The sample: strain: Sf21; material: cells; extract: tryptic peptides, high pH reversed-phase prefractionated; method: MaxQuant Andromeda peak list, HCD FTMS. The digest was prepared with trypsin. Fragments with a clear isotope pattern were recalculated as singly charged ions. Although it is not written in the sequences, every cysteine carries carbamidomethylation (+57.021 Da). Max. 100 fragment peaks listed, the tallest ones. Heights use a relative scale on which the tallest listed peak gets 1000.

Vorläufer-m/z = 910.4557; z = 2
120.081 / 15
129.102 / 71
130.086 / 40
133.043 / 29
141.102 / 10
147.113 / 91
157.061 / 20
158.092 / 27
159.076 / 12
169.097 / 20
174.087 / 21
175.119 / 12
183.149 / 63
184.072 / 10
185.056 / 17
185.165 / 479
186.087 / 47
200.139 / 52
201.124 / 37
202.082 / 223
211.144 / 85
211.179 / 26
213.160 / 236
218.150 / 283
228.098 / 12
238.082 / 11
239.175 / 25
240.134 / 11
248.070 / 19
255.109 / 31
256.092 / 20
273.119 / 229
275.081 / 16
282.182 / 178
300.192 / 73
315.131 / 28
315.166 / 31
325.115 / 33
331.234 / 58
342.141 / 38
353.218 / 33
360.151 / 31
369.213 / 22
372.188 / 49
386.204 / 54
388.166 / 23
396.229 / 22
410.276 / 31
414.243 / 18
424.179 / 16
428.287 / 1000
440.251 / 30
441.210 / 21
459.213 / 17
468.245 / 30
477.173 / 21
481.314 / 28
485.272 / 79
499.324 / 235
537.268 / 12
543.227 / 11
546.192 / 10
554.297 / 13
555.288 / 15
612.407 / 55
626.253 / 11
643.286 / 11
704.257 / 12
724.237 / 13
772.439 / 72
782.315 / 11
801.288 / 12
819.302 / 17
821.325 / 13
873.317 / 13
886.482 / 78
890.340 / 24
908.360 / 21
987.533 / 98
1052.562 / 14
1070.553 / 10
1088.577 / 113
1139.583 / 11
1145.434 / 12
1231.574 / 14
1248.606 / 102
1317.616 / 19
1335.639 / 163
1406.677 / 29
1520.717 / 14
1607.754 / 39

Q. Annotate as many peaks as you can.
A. {"147.113": "y1 +K", "218.150": "y2 +A", "331.234": "y3 +L", "428.287": "y4 +P", "499.324": "y5 +A", "612.407": "y6 +L", "772.439": "y7 +C", "886.482": "y8 +N", "987.533": "y9 +T", "1088.577": "y10 +T", "1248.606": "y11 +C", "1335.639": "y12 +S", "1406.677": "y13 +A", "1520.717": "y14 +N", "1607.754": "y15 +S", "213.160": "b2 +VI", "300.192": "b3 +S", "485.272": "b5 +NA", "129.102": "y1-H2O", "130.086": "y1-NH3", "200.139": "y2-H2O", "201.124": "y2-NH3", "410.276": "y4-H2O", "1231.574": "y11-NH3", "282.182": "b3-H2O", "396.229": "b4-H2O", "468.245": "b5-NH3", "554.297": "b6-H2O", "185.165": "a2", "141.102": "internal-AP-CO", "158.092": "internal-NA-CO", "159.076": "internal-AS", "169.097": "internal-AP", "174.087": "internal-SN-CO", "183.149": "internal-PL-CO", "184.072": "internal-SN-H2O", "186.087": "internal-NA", "202.082": "internal-SN", "211.144": "internal-PL", "248.070": "internal-SC", "255.109": "internal-SNA-H2O", "273.119": "internal-SNA", "275.081": "internal-NC", "315.166": "internal-ISN", "353.218": "internal-APLA", "360.151": "internal-SNAS", "386.204": "internal-ISNA", "388.166": "internal-NCL", "477.173": "internal-CTTN", "133.043": "imm(C(cam))"}

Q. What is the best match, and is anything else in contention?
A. VISNASCTTNCLAPLAK
Est. probability: 99%
Lower-ranked matches: none

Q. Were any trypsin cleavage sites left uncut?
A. None were missed.

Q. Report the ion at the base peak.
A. m/z 428.287 is due to y4, that is, the last 4 residues (PLAK), charge 1+.